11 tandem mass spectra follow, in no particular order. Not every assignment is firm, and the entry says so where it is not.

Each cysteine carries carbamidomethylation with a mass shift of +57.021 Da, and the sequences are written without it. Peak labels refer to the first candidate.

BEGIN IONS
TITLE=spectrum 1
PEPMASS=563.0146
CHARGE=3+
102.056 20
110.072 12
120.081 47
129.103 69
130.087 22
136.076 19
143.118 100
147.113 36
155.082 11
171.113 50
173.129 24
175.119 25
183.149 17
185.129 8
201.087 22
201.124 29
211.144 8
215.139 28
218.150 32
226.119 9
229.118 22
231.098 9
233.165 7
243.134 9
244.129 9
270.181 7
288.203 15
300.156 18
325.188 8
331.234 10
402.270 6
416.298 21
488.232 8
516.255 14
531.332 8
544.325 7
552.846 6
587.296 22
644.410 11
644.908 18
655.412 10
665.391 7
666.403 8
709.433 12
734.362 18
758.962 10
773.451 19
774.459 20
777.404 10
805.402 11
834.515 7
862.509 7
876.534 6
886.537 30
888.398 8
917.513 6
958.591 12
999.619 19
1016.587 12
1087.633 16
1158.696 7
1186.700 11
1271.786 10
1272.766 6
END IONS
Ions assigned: imm E at 102.056, y1-18 at 129.103, y1-17 at 130.087, a2 at 143.118, y1 at 147.113, b2 at 171.113, y2-17 at 201.124, y2 at 218.150, b3 at 270.181, int(VEA) at 300.156, int(PGVA) at 325.188, y3 at 331.234, y4 at 402.270, y11^2+ at 552.846, y13^2+ at 644.908, y7 at 655.412, y14^2+ at 709.433, y15^2+ at 758.962, y9-17 at 834.515, a12 at 1158.696, b12 at 1186.700, y13-17 at 1271.786
Call: AVVEALPRPVPGVALAK, 99%
Monoisotopic mass: 1686.0192 Da
Error: +1.6 ppm

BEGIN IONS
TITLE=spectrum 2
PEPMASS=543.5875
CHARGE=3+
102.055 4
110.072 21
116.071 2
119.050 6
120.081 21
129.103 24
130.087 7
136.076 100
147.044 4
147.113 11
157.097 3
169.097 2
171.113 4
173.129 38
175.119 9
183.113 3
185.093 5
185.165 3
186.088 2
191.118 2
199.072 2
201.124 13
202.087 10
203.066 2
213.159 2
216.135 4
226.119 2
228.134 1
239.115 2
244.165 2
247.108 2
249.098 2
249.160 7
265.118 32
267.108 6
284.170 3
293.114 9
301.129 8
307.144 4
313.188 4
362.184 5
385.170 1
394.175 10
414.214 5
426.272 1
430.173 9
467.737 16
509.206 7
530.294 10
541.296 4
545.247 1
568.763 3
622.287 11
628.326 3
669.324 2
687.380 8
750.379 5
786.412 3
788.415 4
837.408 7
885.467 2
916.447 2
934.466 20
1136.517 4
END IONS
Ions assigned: imm E at 102.055, y1-18 at 129.103, y1-17 at 130.087, imm Y at 136.076, y1 at 147.113, int(PS-28) at 157.097, int(SL-28) at 173.129, int(SL-18) at 183.113, int(PS) at 185.093, int(SL) at 201.124, int(SD) at 203.066, int(SK) at 216.135, a2 at 265.118, b2 at 293.114, y2 at 307.144, int(PSK) at 313.188, y3 at 394.175, int(PSKL) at 426.272, y8^2+ at 467.737, y4 at 509.206, int(PSKLD) at 541.296, y10^2+ at 568.763, y5 at 622.287, int(PSKLDS) at 628.326, y6 at 750.379, y7 at 837.408, y8-18 at 916.447, y8 at 934.466, y10 at 1136.517
Call: YESLSDPSKLDSCK, 99%
Monoisotopic mass: 1627.7400 Da
Error: +0.4 ppm

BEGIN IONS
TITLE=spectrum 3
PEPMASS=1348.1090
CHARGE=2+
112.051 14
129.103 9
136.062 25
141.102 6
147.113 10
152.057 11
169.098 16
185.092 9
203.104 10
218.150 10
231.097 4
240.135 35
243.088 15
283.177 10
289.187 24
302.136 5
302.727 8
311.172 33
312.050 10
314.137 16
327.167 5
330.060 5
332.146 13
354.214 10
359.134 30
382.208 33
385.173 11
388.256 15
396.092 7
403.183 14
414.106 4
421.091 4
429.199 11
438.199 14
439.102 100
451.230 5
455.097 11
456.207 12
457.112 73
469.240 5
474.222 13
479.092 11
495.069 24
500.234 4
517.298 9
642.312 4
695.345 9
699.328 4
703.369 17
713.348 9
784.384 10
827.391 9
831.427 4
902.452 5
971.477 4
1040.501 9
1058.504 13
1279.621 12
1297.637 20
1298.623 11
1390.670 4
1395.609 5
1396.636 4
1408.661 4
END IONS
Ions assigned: y1-18 at 129.103, y1 at 147.113, b2-18 at 185.092, b2 at 203.104, y2 at 218.150, int(AAP) at 240.135, y3 at 289.187, int(TEA) at 302.136, int(AAPA) at 311.172, b3-18 at 314.137, int(PAAS) at 327.167, b3 at 332.146, int(PAAAA) at 382.208, b4-18 at 385.173, y4 at 388.256, b4 at 403.183, int(EEVA) at 429.199, b5-18 at 456.207, int(PAAAAS) at 469.240, b5 at 474.222, y5 at 517.298, b7 at 642.312, b8-18 at 695.345, y7 at 703.369, b8 at 713.348, b9 at 784.384, y8 at 831.427, y9 at 902.452, y10-98 at 971.477, y11-98 at 1058.504, y14-98 at 1297.637, y14 at 1395.609
Call: TTEAAPAAAASTEQPAASS(+79.97)AQGEEVAAK, 85% or TTEAAPAAAASTEQPAAS(+79.97)SAQGEEVAAK, 15%
The peaks do not settle the modification site.
Monoisotopic mass: 2694.2022 Da
Error: +0.5 ppm

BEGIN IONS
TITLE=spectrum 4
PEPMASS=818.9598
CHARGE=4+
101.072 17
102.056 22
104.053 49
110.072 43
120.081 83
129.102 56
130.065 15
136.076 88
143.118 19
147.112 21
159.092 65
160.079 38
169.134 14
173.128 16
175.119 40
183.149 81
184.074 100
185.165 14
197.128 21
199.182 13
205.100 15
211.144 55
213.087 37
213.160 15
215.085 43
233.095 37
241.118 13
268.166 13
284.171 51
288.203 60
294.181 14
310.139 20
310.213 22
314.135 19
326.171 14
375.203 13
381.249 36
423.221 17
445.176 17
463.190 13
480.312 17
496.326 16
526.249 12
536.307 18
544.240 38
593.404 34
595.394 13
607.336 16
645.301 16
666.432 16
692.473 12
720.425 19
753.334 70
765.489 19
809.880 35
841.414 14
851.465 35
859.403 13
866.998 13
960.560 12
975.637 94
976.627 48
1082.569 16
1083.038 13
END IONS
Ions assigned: imm E at 102.056, imm M at 104.053, imm H at 110.072, y1-18 at 129.102, y1 at 147.112, imm W at 159.092, a2 at 205.100, b2-18 at 215.085, b2 at 233.095, y2 at 284.171, int(PPD) at 310.139, int(VPL) at 310.213, int(PDL) at 326.171, int(PLVA) at 381.249, b4-18 at 445.176, b4 at 463.190, y4 at 496.326, int(PPDLL) at 536.307, b5-18 at 544.240, int(PLVAVL) at 593.404, y5 at 595.394, y6 at 666.432, y7 at 765.489, y9 at 975.637
Call: MTETVMPPDLLALM(+15.99)KPEWVVPLVAVLVHK, 60% or MTETVM(+15.99)PPDLLALMKPEWVVPLVAVLVHK, 30%
The peaks do not settle the modification site.

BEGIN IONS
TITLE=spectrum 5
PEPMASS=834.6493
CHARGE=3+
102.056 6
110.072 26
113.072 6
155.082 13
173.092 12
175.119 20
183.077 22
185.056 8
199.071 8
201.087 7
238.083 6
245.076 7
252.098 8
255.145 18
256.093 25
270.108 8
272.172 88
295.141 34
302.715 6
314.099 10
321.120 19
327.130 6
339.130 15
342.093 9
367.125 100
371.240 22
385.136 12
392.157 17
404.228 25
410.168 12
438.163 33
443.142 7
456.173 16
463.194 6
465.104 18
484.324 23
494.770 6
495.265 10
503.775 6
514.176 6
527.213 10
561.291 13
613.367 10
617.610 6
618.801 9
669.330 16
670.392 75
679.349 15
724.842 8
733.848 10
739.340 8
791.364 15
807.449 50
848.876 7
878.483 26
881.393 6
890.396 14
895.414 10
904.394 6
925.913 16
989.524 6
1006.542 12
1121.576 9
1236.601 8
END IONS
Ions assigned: a1 at 102.056, imm H at 110.072, a2 at 173.092, y1 at 175.119, b2-18 at 183.077, b2 at 201.087, int(DE) at 245.076, y2-17 at 255.145, b3-98 at 270.108, y2 at 272.172, y3 at 371.240, b4-98 at 385.136, y7^2+ at 404.228, b5-98 at 456.173, b4-18 at 465.104, y4 at 484.324, y9-18^2+ at 494.770, y9-17^2+ at 495.265, y9^2+ at 503.775, b6-98 at 527.213, y10^2+ at 561.291, y5 at 613.367, y11^2+ at 618.801, y12^2+ at 669.330, y6 at 670.392, y13-18^2+ at 724.842, y13^2+ at 733.848, y14^2+ at 791.364, y7 at 807.449, y15^2+ at 848.876, y8 at 878.483, y16-98^2+ at 890.396, y17-98^2+ at 925.913, y9-17 at 989.524, y9 at 1006.542, y10 at 1121.576, y11 at 1236.601
Call: EAS(+79.97)DAAT(+79.97)DDETDDQAHGELVPR, 99%
Monoisotopic mass: 2500.9269 Da
Error: -0.3 ppm

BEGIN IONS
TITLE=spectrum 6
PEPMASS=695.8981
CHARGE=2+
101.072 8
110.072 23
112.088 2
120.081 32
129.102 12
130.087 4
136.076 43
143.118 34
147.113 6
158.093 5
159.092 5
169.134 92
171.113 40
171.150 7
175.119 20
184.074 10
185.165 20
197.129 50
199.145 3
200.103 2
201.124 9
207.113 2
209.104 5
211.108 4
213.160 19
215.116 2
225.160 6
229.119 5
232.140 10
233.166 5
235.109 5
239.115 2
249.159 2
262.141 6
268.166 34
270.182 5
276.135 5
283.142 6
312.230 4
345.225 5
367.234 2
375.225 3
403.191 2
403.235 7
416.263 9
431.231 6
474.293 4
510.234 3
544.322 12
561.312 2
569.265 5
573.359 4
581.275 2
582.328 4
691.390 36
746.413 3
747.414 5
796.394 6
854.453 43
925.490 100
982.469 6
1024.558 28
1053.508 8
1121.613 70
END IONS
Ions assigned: imm Q at 101.072, imm R-17 at 112.088, imm F at 120.081, imm Y at 136.076, a2 at 143.118, y1-17 at 158.093, int(VP-28) at 169.134, b2 at 171.113, y1 at 175.119, int(LV-28) at 185.165, int(VP) at 197.129, int(QA) at 200.103, int(AY-28) at 207.113, int(LV) at 213.160, y2-17 at 215.116, y2 at 232.140, int(AY) at 235.109, int(PVA) at 268.166, b3 at 270.182, int(FQ) at 276.135, y3 at 345.225, b4 at 367.234, y4 at 416.263, int(PVAY) at 431.231, int(AYFQ) at 510.234, y5 at 544.322, y10^2+ at 561.312, y6 at 691.390, y7 at 854.453, y8 at 925.490, y9 at 1024.558, y10 at 1121.613
Call: GLVPVAYFQALGR, 99%
Monoisotopic mass: 1389.7769 Da
Error: +3.4 ppm

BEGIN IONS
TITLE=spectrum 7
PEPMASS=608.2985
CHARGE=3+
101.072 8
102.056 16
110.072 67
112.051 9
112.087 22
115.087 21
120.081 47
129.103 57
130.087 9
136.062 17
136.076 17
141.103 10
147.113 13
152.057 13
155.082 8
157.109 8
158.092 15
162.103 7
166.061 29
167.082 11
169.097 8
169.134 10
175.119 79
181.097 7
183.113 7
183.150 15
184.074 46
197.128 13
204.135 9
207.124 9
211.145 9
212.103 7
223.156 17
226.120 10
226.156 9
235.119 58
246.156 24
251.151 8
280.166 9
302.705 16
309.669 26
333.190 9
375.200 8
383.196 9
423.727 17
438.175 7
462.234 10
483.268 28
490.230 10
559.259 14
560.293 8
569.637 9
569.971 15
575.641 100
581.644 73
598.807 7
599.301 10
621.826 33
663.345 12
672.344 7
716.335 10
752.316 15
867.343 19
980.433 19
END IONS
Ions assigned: imm E at 102.056, imm R-17 at 112.087, y1-18 at 157.109, y1-17 at 158.092, y1 at 175.119, b3-18 at 226.120, y2 at 246.156, y5^2+ at 309.669, y3 at 333.190, y7^2+ at 423.727, y4 at 462.234, b5-98 at 483.268, p-98^3+ at 575.641, y11^2+ at 621.826, y12-98^2+ at 663.345, y6-17 at 716.335
Call: GSVRT(+79.97)PLGEIDRESAR, 95% or GS(+79.97)VRTPLGEIDRESAR, 5%
The peaks do not settle the modification site.
Monoisotopic mass: 1821.8734 Da
Error: +0.1 ppm

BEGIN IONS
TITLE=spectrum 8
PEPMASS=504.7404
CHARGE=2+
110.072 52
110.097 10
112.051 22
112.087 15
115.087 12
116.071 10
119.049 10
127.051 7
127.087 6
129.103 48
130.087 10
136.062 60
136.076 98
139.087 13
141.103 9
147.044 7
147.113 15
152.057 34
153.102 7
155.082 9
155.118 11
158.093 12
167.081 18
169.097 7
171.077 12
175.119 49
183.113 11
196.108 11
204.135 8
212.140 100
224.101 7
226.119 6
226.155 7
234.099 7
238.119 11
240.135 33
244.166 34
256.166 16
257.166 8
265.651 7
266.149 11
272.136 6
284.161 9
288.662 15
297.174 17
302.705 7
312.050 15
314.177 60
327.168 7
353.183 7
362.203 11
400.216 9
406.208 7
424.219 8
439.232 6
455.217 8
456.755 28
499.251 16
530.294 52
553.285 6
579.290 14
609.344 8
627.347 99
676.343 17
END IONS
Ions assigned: y1-18 at 129.103, y1-17 at 130.087, y1 at 147.113, b2-98 at 171.077, y2 at 204.135, y6^2+ at 265.651, int(PPA) at 266.149, b3-98 at 284.161, y7^2+ at 314.177, int(PASA) at 327.168, int(PPAS) at 353.183, y4 at 362.203, int(PPASA) at 424.219, y6 at 530.294, y7 at 627.347
Call: TS(+79.97)LPPASAGK, 65% or T(+79.97)SLPPASAGK, 35%
The peaks do not settle the modification site.

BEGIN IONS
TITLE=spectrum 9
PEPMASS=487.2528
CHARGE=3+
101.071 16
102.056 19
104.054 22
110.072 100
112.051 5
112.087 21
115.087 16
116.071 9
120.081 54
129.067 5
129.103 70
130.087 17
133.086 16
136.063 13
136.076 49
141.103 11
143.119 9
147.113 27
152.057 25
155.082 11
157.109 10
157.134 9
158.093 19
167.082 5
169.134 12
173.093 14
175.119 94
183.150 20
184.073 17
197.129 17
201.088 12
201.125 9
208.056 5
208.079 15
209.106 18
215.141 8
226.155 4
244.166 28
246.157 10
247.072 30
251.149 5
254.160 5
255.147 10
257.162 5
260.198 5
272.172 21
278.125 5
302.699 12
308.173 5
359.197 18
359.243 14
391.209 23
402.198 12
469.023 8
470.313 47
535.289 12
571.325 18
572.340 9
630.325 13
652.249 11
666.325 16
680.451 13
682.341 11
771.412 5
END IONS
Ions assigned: imm Q at 101.071, imm H at 110.072, imm R-17 at 112.087, imm Y at 136.076, y1-18 at 157.109, y1-17 at 158.093, y1 at 175.119, b2 at 209.106, y2-17 at 257.162, b3-98 at 278.125, b4-98 at 391.209, y4 at 470.313, b5 at 652.249, y6 at 680.451, b6-98 at 682.341
Call: HAS(+79.97)LYQPLPVVR, 95% or HASLY(+79.97)QPLPVVR, 5%
The peaks do not settle the modification site.
Monoisotopic mass: 1458.7385 Da
Error: -1.3 ppm

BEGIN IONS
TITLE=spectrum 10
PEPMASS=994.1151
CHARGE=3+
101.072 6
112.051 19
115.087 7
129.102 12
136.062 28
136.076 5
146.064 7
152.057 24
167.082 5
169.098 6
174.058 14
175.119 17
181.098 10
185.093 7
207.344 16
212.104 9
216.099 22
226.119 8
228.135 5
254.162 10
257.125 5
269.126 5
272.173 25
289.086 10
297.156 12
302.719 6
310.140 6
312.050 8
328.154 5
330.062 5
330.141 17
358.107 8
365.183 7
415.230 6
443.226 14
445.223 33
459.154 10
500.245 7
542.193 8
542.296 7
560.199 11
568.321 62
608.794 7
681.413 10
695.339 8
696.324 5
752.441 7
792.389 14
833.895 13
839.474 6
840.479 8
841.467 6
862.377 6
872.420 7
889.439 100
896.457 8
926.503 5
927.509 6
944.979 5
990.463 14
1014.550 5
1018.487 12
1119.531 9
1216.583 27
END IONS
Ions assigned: a1 at 146.064, int(PS-18) at 167.082, b1 at 174.058, y1 at 175.119, int(PS) at 185.093, int(PN) at 212.104, int(GPN) at 269.126, b2 at 289.086, b3-18 at 358.107, y9^2+ at 445.223, b4-18 at 459.154, b5-18 at 560.199, y12^2+ at 608.794, y7 at 695.339, y8 at 792.389, b16-98^2+ at 833.895, b8 at 862.377, y9-17 at 872.420, y9 at 889.439, b9 at 990.463, y10 at 1018.487, y11 at 1119.531, y12 at 1216.583
Call: (+42.01)-MDSTTAGRKPS(+79.97)IEGPNPTEPPSTSASSR, 85% or something unlisted, 15%
Monoisotopic mass: 2979.3281 Da
Error: -1.6 ppm

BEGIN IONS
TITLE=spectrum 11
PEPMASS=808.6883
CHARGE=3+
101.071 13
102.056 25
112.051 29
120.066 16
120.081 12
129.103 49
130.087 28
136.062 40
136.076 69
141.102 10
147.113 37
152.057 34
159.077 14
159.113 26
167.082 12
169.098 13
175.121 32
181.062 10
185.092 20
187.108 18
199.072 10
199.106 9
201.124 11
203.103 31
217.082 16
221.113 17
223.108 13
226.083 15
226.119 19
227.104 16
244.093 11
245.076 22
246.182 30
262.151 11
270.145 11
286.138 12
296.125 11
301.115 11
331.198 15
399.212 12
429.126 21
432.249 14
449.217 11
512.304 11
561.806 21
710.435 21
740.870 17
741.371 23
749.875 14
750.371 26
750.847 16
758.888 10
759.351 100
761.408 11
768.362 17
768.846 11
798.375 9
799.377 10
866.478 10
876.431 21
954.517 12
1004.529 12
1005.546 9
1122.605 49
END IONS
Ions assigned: imm Q at 101.071, imm E at 102.056, y1-18 at 129.103, y1-17 at 130.087, imm Y at 136.076, y1 at 147.113, y3 at 331.198
Call: RSSSVSQY(+79.97)ASAQEEIESSSPSK, 15% or RSSSVSQYASAQEEIESSS(+79.97)PSK, 10% or RSSSVSQYASAQEEIES(+79.97)SSPSK, 10% or RSSSVSQYAS(+79.97)AQEEIESSSPSK, 5% or something unlisted, 60%
The peaks do not settle the modification site.

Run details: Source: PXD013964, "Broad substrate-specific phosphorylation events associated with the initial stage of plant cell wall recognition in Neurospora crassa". The sample analysed here came from Neurospora crassa. enzyme=trypsin. Acquisition instrument: Q Exactive.